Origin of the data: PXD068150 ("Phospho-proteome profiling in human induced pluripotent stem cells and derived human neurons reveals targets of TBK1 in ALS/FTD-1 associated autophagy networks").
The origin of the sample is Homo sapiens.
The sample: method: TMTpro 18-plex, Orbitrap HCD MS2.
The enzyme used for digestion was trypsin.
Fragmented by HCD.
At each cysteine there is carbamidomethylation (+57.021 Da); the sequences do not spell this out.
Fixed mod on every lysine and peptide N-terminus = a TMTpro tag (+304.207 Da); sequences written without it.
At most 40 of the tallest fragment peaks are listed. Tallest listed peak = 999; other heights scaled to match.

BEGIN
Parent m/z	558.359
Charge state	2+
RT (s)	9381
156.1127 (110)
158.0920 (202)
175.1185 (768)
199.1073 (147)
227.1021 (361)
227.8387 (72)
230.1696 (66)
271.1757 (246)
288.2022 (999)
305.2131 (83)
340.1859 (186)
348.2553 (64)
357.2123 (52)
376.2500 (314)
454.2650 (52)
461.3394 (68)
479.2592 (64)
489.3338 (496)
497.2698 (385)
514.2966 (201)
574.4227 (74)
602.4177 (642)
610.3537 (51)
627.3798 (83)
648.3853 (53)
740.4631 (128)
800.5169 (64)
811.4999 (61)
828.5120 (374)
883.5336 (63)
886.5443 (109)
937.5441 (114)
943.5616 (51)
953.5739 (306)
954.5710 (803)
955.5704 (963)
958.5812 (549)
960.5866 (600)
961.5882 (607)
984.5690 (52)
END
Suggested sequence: ALLPELR
ID confidence: 50%
Next best: AIIPELR (50%)
Mass alone cannot separate the I and L versions.
Neutral mass: 1114.703 Da
Ions assigned under the best match: 158.0920 y1-NH3, 175.1185 y1, 199.1073 internal-PE-CO, 227.1021 internal-PE, 271.1757 y2-NH3, 288.2022 y2, 305.2131 cleaved tag, 340.1859 internal-LPE, 348.2553 a1, 376.2500 b1, 461.3394 a2, 489.3338 b2, 497.2698 y4-NH3, 514.2966 y4, 574.4227 a3, 602.4177 b3, 610.3537 y5-NH3, 627.3798 y5, 740.4631 y6, 800.5169 a5, 828.5120 b5